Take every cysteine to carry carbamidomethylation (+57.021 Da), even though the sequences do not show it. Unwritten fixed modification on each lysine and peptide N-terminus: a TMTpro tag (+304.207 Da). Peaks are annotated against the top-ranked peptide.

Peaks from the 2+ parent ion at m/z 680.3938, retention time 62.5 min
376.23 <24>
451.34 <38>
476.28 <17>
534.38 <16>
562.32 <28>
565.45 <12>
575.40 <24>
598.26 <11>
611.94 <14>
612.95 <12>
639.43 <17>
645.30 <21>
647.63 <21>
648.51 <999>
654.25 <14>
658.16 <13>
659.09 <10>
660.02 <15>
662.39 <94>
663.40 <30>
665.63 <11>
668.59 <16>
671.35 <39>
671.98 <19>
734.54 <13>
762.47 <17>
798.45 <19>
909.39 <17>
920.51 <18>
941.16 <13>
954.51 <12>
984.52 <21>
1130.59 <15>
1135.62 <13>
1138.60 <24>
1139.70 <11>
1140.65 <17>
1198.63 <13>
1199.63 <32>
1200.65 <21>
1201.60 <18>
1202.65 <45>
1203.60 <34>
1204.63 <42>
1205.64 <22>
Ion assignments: 376.23 = b1; 451.34 = y1; 562.32 = b3; 671.35 = prec-H2O 2+; 984.52 = y6
Suggested sequence: AGESLM[+15.9949]K
Match confidence: good, 90%
Calculated mass: 1358.7725 Da; Share of listed intensity explained: 8%; Protein's organism: Homo sapiens; Measured neutral mass: 1358.773 Da; Order not fixed by the main ion series: G2-E3, S4-M6

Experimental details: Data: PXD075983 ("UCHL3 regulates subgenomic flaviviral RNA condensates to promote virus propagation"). Sample: Homo sapiens. Proteins were cut into peptides with trypsin. For these measurements the instrument was Q Exactive HF and fragmentation was done by CID. Fragment masses are of low resolution, good to about 0.5 m/z.